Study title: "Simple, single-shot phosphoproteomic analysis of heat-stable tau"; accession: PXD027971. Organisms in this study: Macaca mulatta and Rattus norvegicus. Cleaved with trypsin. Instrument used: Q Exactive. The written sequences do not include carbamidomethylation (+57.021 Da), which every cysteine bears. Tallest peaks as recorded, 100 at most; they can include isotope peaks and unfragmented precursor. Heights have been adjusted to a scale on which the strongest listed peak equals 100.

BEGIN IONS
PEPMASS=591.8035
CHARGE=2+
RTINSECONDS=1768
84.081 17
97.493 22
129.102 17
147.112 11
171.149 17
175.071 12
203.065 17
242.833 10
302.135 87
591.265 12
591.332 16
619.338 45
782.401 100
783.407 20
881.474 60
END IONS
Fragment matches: 147.112 = y1; 619.338 = y5; 782.401 = y6; 881.474 = y7; 203.065 = b2; 302.135 = b3; 129.102 = y1-H2O; 175.071 = a2; 84.081 = immonium K-NH3; 783.407 = y6 13C
Proposed peptide: SDVVYTDQKK
Match confidence: very high
Runners-up: -
Chemical formula: C51H83N13O19
Theoretical neutral mass: 1181.5928 Da
Mass error: -0.3 ppm
Cleavages seen: 5 of 9
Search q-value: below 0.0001
Neutral mass: 1181.592 Da